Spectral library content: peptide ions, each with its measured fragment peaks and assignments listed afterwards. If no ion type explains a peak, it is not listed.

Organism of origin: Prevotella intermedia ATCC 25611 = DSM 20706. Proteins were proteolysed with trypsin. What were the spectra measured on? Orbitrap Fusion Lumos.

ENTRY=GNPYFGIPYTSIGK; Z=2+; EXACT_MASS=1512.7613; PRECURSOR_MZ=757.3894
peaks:
120.080;6 imm. F
129.102;7 y(1)-H2O
136.075;10 imm. Y
147.113;5 y(1)
172.071;11 b(2)
204.134;9 y(2)
233.128;54 int. PY-CO
241.130;6 a(3)
252.098;8 b(3)-NH3
261.123;35 int. PY
268.166;8 int. GIP
269.124;10 b(3)
317.218;6 y(3)
362.171;10 int. PYT
404.193;6 a(4)
404.250;13 y(4)
408.192;9 int. PYF
415.161;10 b(4)-NH3
432.190;5 b(4)
449.203;7 int. PYTS
465.213;18 int. PYFG
505.298;12 y(5)
562.230;9 b(5)-NH3
578.297;7 int. PYFGI
671.856;5 y(12)++
747.404;5 y(7)-H2O
765.414;100 y(7)
878.497;7 y(8)
935.519;36 y(9)
1082.587;39 y(10)
1245.650;8 y(11)
//
Conf.: 99%

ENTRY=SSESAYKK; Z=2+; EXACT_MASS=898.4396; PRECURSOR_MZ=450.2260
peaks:
102.055;57 imm. E
129.102;81 y(1)-H2O
136.075;24 imm. Y
147.076;100 a(2)
147.112;25 y(1)
157.060;36 b(2)-H2O
175.071;53 b(2)
217.082;28 int. SE
275.207;32 y(2)
286.104;24 b(3)-H2O
354.190;27 y(6)-H2O++
596.339;61 y(5)
707.371;33 y(6)-H2O
725.382;55 y(6)
812.418;30 y(7)
//
Conf.: 99%

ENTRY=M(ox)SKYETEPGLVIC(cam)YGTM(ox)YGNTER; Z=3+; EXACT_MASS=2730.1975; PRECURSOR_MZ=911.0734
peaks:
133.043;17 imm. C(cam)
136.075;28 imm. Y
155.081;29 int. PG
175.119;31 y(1)
268.166;43 int. PGL
274.122;19 int. IC(cam)
367.234;26 int. PGLV
405.210;13 y(3)
519.253;12 y(4)
520.224;31 b(9)++
567.761;14 b(10)-H2O++
576.274;51 y(5)
576.766;30 b(10)++
655.277;16 b(5)
739.337;68 y(6)
821.369;13 b(7)-CH4SO
822.374;28 y(7)-CH4SO
867.355;20 b(7)-H2O
885.367;76 b(7)
923.423;25 b(16)++
980.444;100 y(9)-CH4SO
987.422;22 y(8)
1039.441;71 b(9)
1044.442;80 y(9)
1088.525;11 b(10)-CH4SO
1143.508;77 y(10)-CH4SO
1152.525;51 b(10)
1207.506;49 y(10)
1251.593;33 b(11)
1303.538;93 y(11)-CH4SO
1367.536;54 y(11)
1416.622;61 y(12)-CH4SO
1480.618;26 y(12)
1515.690;11 y(13)-CH4SO
//
Conf.: 99%